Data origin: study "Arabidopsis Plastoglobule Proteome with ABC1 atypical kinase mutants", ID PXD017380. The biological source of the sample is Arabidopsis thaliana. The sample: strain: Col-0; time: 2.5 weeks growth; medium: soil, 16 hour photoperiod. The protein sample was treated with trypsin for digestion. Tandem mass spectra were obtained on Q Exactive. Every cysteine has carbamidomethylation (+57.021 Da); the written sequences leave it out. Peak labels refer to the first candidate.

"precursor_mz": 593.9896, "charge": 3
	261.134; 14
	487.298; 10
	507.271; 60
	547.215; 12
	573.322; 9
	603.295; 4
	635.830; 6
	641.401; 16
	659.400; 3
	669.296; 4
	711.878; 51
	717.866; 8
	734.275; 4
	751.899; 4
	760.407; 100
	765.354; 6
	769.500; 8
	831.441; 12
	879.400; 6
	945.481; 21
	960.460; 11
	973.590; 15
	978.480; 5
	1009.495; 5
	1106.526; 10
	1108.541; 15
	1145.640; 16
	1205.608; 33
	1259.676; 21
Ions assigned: y14++ (760.407), y14+++ (507.271), y13++ (711.878), y12 (1259.676), y11 (1145.640), y6 (641.401), y9 (973.590), PYNGD internal (547.215), y9++ (487.298), y11++ (573.322), y7 (769.500)
Peptide: FLPYNGDGFKVQVPAK
ID confidence: fairly confident, 90%
PTMs: none
Monoisotopic mass: 1778.9356 Da
Error: +6.4 ppm
Intensity explained: 65%
Backbone bonds with an ion: 7 of 15
From protein: Oxygen-evolving enhancer protein 2-1, chloroplastic (PSBP1, Q42029)
Cleavage: one end was not made by the enzyme